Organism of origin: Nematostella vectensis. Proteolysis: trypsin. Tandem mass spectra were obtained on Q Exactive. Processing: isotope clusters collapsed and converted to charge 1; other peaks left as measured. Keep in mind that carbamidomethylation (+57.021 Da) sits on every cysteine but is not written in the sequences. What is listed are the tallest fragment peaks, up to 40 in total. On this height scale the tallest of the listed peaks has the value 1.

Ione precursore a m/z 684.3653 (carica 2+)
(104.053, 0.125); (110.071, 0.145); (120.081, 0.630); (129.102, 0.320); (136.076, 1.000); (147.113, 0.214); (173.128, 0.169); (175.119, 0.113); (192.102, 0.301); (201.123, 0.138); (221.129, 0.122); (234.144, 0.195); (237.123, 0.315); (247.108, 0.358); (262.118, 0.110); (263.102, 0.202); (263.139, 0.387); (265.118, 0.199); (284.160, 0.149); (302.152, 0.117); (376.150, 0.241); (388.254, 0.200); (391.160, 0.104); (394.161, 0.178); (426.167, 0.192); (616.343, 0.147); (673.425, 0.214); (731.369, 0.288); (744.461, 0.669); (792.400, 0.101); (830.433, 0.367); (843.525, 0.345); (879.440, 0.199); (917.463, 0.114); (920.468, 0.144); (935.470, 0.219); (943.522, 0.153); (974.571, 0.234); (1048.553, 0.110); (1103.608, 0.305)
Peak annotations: Imm-M at 104.05, y1-H2O at 129.10, Imm-Y at 136.08, y1 at 147.11, a2 at 237.12, b2-H2O at 247.11, b2 at 265.12, internal MVA at 302.15, b3-H2O at 376.15, y4 at 388.25, b3 at 394.16, y7 at 673.43, y8 at 744.46, y9 at 843.53, y10 at 974.57, y11 at 1103.61
Suggested sequence: YTEMVATAIGALK (confidence 99%)
Formula: C61H102N14O19S | Share of listed intensity explained: 51% | Bonds covered: 7 of 12 | Source protein: H15 domain-containing protein (NEMVEDRAFT_v1g8391, A7S6Z5) | Protein positions: 8-20 | Species: Nematostella vectensis | Observed mass: 1366.716 Da